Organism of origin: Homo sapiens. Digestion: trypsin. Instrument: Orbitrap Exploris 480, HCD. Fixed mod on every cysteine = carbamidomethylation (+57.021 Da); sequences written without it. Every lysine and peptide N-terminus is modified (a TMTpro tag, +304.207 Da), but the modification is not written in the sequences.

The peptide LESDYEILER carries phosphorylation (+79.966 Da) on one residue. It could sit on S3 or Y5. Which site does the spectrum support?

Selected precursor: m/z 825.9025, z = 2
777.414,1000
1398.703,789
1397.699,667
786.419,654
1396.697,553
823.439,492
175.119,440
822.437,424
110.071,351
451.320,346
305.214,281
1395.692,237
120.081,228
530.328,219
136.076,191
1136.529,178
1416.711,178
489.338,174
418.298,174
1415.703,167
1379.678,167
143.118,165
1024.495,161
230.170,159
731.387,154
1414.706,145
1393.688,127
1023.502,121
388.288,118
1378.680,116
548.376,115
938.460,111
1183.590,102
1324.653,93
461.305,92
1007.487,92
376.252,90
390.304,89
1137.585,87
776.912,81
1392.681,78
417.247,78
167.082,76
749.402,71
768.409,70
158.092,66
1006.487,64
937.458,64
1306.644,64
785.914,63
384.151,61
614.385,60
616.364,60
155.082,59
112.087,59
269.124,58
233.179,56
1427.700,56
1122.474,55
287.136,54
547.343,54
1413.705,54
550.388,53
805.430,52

Compatible with y6 at 822.437 and y7 at 937.458: S3. Not compatible: Y5. The site is S3: LES[+79.9663]DYEILER.

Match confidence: secure, 99%
Assigned peaks: y1 175.119; y6 822.437; tag ion 305.214; y4 530.328; immonium Y 136.076; b1 418.298; b4-H3PO4 731.387; b6-H3PO4 1023.502; a1 390.304; precursor-H3PO4++ 776.912; y3 417.247; y1-NH3 158.092; y8-H3PO4 1006.487; y7 937.458; b3-H3PO4 616.364; immonium R-NH3 112.087; y2-NH3 287.136; b2 547.343